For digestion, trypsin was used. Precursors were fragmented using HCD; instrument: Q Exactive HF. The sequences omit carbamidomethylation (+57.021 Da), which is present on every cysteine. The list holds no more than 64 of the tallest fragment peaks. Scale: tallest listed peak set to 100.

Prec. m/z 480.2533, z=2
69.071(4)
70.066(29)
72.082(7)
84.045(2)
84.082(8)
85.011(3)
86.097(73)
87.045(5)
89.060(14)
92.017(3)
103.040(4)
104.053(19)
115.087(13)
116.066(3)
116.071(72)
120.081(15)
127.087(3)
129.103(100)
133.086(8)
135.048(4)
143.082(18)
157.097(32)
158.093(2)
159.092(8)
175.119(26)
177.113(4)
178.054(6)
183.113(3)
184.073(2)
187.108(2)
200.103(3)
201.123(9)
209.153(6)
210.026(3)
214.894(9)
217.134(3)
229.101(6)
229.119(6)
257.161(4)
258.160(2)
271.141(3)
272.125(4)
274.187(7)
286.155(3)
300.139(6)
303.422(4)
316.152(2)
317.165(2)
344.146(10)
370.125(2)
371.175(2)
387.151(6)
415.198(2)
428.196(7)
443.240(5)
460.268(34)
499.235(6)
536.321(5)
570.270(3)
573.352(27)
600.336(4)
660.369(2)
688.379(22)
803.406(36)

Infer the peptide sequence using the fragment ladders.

Precursor m/z = 480.2533, charge = 2+, neutral mass = 958.492 Da.

Starting from water plus a proton (19.018), the y series reads from the C-terminus:
y1 175.119: +156.101 = R
y2 274.187: +99.068 = V
y3 460.268: +186.081 = W
y4 573.352: +113.084 = L/I
y5 688.379: +115.027 = D
y6 803.406: +115.027 = D
MH+ - last y ion: 156.09 = a gap consistent with R, or G + V

b series, read from the N-terminus, beginning at a proton (1.007):
b(n) 157.097: +156.090 = a gap consistent with R, or G + V
b(n) 272.125: +115.028 = D
b(n) 387.151: +115.026 = D

What the steps support is [gap 156.090]DDLWVR; they leave the rest open. Each L may be isoleucine.

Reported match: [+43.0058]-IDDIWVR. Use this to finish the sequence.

The gap of 156.090 is [+43.0058]-I, calculated 156.090.
Whole peptide: calculated 958.487 Da, measured 958.492.

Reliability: 85%
Peak annotations:
m/z 72.082: imm. V
m/z 86.097: imm. L/I
m/z 129.103: a1
m/z 157.097: b1
m/z 158.093: y1-NH3
m/z 159.092: imm. W
m/z 175.119: y1
m/z 201.123: int(DI-CO)
m/z 229.119: int(DI)
m/z 257.161: y2-NH3
m/z 258.160: int(WV-CO)
m/z 272.125: b2
m/z 274.187: y2
m/z 286.155: int(WV)
m/z 344.146: int(DDI)
m/z 387.151: b3
m/z 415.198: int(DIW)
m/z 443.240: y3-NH3
m/z 460.268: y3
m/z 573.352: y4
m/z 688.379: y5
m/z 803.406: y6